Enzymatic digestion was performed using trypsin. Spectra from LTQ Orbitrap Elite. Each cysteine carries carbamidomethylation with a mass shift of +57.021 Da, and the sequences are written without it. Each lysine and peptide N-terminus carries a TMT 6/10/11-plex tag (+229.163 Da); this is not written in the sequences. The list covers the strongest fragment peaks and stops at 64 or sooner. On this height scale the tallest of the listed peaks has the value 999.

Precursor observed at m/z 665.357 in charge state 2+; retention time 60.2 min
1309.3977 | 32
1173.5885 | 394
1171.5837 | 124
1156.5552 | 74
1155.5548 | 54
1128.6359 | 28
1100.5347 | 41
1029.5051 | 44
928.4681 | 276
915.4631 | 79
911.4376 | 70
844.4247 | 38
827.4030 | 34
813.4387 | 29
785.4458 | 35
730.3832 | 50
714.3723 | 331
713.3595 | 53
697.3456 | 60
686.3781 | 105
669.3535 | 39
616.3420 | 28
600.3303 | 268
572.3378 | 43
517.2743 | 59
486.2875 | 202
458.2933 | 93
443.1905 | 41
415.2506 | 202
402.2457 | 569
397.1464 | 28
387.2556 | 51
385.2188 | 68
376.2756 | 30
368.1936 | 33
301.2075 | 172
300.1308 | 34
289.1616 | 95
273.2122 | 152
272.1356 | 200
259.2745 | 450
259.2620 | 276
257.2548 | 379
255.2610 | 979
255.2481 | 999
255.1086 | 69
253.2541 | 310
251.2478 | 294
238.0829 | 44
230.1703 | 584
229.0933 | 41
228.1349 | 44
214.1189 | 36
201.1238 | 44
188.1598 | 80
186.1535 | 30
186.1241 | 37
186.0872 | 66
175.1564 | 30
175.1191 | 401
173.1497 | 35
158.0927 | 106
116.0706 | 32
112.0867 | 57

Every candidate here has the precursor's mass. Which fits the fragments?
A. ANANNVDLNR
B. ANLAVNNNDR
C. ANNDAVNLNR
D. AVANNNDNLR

A

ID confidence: 0.99
Assigned peaks: {"imm(R-NH3)": 112.0867, "y1-NH3": 158.0927, "y1": 175.1191, "whole tag": 230.1703, "y2-NH3": 272.1356, "a1": 273.2122, "y2": 289.1616, "internal NAN": 300.1308, "b1": 301.2075, "y3-NH3": 385.2188, "a2": 387.2556, "y3": 402.2457, "b2": 415.2506, "internal NNVD": 443.1905, "a3": 458.2933, "b3": 486.2875, "y4": 517.2743, "a4": 572.3378, "b4": 600.3303, "y5": 616.3420, "a5": 686.3781, "b5-NH3": 697.3456, "y6-NH3": 713.3595, "b5": 714.3723, "y6": 730.3832, "a6": 785.4458, "b6": 813.4387, "y7-NH3": 827.4030, "y7": 844.4247, "b7-NH3": 911.4376, "y8": 915.4631, "b7": 928.4681, "y9": 1029.5051}